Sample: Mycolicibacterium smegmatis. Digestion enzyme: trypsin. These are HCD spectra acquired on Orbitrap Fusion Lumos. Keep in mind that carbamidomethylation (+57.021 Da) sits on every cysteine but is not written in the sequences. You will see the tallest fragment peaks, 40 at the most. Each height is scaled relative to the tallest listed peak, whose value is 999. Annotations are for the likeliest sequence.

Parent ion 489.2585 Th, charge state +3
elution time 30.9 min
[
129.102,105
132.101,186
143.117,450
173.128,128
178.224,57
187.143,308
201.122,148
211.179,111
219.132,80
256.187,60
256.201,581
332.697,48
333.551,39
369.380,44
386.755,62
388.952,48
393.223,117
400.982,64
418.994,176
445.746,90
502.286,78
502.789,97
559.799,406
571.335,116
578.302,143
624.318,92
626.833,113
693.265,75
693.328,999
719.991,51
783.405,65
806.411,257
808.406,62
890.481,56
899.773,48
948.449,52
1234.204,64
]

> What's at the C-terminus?
Leucine or isoleucine (L/I).

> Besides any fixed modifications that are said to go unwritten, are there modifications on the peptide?
No modifications to list.

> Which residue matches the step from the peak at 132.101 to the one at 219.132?
A gap of 87.031 fits serine (S), residue mass 87.032.

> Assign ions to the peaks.
y(1) 132.10
y(2) 219.13
b(2) 201.12
b(6)(2+) 332.70
b(8) 890.48
b(8)(2+) 445.75
b(9)(2+) 502.29
b(10)(2+) 559.80
b(11)(2+) 624.32
a(2) 173.13
b(9)(2+)+i 502.79

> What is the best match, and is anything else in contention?
SLVHRAPELDESL
Estimated confidence: confident
Competing matches: nothing close

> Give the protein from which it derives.
Polysaccharide biosynthesis protein (MSMEI_5809, I7G9G4), residues 499 to 511; number of other genes with the same peptide: 1.

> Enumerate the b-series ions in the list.
b2, b6, b8, b9, b10 and b11.